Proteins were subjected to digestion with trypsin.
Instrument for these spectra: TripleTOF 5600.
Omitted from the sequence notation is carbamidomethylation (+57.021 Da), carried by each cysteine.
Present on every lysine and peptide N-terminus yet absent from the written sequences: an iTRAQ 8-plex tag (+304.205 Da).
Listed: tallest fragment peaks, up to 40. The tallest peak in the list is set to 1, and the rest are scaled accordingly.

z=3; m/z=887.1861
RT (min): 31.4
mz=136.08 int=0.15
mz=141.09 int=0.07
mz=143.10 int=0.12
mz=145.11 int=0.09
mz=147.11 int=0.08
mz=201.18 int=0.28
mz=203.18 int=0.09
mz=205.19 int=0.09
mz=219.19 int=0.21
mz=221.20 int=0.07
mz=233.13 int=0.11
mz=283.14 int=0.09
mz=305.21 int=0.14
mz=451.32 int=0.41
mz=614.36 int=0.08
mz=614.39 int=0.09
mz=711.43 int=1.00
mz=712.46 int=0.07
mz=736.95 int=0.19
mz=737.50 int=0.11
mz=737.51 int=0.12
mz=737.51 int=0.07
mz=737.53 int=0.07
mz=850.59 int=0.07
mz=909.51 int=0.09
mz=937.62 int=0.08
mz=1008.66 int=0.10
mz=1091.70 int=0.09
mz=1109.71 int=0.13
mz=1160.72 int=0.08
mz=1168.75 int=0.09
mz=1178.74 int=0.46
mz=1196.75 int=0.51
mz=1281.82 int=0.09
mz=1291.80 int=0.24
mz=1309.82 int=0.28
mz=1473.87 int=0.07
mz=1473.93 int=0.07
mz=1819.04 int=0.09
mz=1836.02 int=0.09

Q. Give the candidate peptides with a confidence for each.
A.
1. KISATSIYFESLPYK (0.99)

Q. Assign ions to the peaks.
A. 451.32 y1; 614.39 y2; 711.43 y3; 737.51 b1; 850.59 b2; 937.62 b3; 1008.66 b4; 1109.71 b5; 1196.75 b6; 1309.82 b7; 736.95 b8^2+; 1836.02 b11; 1091.70 b5-18; 1178.74 b6-18; 1291.80 b7-18; 909.51 b11-18^2+; 1168.75 a6; 1281.82 a7; 136.08 immonium Y; 305.21 intact tag

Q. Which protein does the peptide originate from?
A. Serine hydroxymethyltransferase (Ahy_B03g061764, A0A444ZRW6), residues 146 to 160 (other genes whose proteins hold it: 2).

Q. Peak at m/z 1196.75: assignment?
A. m/z 1196.75 is due to b6, that is, the first 6 residues (KISATS), charge 1+.

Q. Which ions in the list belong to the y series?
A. y1, y2 and y3.